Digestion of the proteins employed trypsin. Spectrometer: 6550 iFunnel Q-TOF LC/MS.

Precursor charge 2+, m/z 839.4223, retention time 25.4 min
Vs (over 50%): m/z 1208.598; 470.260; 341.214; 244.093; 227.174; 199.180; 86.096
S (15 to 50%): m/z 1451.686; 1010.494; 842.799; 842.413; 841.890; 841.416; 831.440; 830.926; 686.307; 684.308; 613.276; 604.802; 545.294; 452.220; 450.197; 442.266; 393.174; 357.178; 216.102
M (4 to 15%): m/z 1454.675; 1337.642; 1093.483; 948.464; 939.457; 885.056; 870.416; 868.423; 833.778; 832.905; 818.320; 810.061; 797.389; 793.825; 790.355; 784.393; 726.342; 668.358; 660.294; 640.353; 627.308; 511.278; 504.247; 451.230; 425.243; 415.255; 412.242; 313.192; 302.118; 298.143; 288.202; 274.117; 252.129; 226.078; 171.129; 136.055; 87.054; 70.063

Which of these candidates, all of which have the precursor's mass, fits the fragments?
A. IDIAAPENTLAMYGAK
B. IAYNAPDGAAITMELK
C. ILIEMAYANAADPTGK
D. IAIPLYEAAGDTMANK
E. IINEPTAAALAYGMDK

Answer: E
b and y ion matches: 0 for A, 0 for B, 4 for C, 0 for D and 17 for E.

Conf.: 99%
Peak assignments:
imm. P 70.063
imm. L/I 86.096
a2 199.180
b2 227.174
internal NE 244.093
b3 341.214
internal INE 357.178
y3 393.174
a4 442.266
y4 450.197
b4 470.260
y12 2+ 604.802
y5 613.276
b6 668.358
y6 684.308
y14 2+ 726.342
y7 797.389
p-NH3 2+ 830.926
y8 868.423
y9 939.457
y10 1010.494
y12 1208.598
y13 1337.642
y14 1451.686